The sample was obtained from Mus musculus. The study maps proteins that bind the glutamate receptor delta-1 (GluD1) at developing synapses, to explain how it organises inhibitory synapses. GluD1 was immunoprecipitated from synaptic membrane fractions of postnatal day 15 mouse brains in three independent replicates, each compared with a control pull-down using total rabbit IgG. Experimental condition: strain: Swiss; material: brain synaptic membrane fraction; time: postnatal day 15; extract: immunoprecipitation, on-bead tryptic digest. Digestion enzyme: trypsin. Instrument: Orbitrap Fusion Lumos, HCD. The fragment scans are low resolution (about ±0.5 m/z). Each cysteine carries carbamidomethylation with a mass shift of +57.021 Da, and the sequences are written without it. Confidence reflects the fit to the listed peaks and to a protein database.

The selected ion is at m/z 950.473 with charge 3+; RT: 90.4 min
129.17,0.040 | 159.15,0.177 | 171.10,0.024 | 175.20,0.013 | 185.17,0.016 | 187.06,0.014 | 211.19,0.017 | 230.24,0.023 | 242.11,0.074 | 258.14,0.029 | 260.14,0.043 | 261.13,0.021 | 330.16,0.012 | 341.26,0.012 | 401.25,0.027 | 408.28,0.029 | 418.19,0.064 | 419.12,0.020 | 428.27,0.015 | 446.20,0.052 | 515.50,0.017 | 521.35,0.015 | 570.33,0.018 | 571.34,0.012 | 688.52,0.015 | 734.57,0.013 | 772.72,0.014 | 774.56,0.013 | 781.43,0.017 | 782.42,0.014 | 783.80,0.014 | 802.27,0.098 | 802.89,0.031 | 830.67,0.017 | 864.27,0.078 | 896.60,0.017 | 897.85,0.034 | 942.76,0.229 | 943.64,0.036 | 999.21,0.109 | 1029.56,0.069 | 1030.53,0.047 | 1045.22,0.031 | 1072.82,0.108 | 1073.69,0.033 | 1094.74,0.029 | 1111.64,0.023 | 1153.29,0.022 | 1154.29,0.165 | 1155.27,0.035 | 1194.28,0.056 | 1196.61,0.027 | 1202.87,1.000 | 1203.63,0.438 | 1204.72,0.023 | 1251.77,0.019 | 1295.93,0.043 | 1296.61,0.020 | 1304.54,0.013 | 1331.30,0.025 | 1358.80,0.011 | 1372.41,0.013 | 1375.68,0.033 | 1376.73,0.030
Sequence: STAWPYFLPMLNRQDPFTVHMAAR
How sure: fairly confident, 90%
Modified residues: none | Molecular formula: C131H193N35O33S2 | Cleavages seen: 8 of 23 | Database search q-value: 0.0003 | Protein's organism: Mus musculus | Residues the ladder does not order: S1-T2, P9-D15, P16-R24
Identified fragments: {"159.15": "immonium W", "171.10": "b2-H2O", "242.11": "b3-H2O", "260.14": "b3", "446.20": "b4", "802.27": "y20+++", "864.27": "y21+++", "942.76": "y16++", "999.21": "y17++", "1029.56": "y9", "1030.53": "y9 13C", "1072.82": "y18++", "1154.29": "y19++", "1202.87": "y20++", "1295.93": "y21++", "1331.30": "y22++"}